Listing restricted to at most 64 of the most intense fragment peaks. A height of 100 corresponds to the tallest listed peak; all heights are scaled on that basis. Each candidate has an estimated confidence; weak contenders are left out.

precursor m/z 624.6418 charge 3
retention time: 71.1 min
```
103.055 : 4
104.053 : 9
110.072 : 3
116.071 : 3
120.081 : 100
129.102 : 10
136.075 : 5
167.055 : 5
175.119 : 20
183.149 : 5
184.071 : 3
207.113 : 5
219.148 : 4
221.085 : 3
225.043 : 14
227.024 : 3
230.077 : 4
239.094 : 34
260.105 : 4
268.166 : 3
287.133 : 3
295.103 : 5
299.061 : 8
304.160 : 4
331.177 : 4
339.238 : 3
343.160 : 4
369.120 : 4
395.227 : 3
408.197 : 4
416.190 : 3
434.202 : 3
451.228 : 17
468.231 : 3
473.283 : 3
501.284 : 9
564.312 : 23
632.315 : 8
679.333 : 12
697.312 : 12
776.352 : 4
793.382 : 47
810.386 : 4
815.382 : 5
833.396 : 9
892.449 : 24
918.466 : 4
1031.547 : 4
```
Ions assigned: 175.119 [y1] | 304.160 [y2] | 451.228 [y3] | 564.312 [y4] | 679.333 [y5] | 793.382 [y6] | 892.449 [y7] | 331.177 [b3] | 501.284 [b5] | 632.315 [b6] | 833.396 [b8] | 287.133 [y2-NH3] | 434.202 [y3-NH3] | 776.352 [y6-NH3] | 815.382 [b8-H2O] | 408.197 [b8-H2O(2+)] | 230.077 [internal ND] | 260.105 [internal AMG] | 343.160 [internal NDI] | 104.053 [imm(M)] | 120.081 [imm(F)]
Call: KAMGIMNSFVNDIFER (99%)
Modified residues: none | Elemental formula: C82H130N22O24S2 | Precursor mass error: -1.8 ppm | Measured neutral mass: 1870.904 Da | Specificity: one end was not made by the enzyme

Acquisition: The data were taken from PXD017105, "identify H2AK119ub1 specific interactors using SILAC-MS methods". The sample was prepared from Homo sapiens. The study seeks nuclear proteins that bind specifically to nucleosomes carrying H2A lysine 119 monoubiquitination. Immobilised unmodified H2A or H2AK119ub1 mononucleosomes were incubated with SILAC light or heavy 293T nuclear extracts, and the pull-downs were combined and analysed in forward and label-swapped reverse experiments, each in duplicate. Experimental condition: strain: HEK293T; material: nuclear extract pull-down; extract: mononucleosome pull-down, in-gel digest; bait: H2AK119ub1 mononucleosome and unmodified H2A mononucleosome mixed. The proteins were cleaved with trypsin. Instrument = Q Exactive; fragmentation = HCD.